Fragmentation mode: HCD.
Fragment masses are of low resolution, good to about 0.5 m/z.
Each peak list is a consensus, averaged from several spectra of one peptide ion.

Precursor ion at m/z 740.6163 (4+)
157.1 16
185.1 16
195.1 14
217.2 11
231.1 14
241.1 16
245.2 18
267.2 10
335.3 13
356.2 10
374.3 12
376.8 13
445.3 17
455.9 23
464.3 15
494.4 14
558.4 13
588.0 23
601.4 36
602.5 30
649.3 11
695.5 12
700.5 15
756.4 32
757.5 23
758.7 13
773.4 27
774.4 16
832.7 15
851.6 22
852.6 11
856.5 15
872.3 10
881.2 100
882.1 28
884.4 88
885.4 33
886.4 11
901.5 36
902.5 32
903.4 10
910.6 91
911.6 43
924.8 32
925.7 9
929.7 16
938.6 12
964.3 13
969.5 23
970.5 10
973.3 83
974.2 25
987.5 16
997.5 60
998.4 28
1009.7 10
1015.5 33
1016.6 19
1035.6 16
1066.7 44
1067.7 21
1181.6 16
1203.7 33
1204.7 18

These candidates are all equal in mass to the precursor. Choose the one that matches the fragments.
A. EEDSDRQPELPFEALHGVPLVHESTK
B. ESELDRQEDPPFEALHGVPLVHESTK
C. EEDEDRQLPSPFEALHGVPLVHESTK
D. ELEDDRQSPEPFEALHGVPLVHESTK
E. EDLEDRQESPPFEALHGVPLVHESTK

Candidate C.

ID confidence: 0.99
What each peak is:
mz,ion
881.2,y16²⁺
910.6,y8
884.4,b7-H2O
973.3,y18²⁺
997.5,b8-H2O
1066.7,y10
911.6,y8+i
901.5,y24³⁺
601.4,y5
1203.7,y11
885.4,b7-H2O+i
1015.5,b8
924.8,y17²⁺
756.4,b6-H2O
588.0,y16³⁺
455.9,y8²⁺
1067.7,y10+i
1016.6,b8+i
1204.7,y11+i
1181.6,b10-H2O
241.1,b2-H2O
987.5,a8
700.5,y6
832.7,y15²⁺
464.3,y4
231.1,a2
335.3,y3
374.3,b3
1009.7,y9
356.2,b3-H2O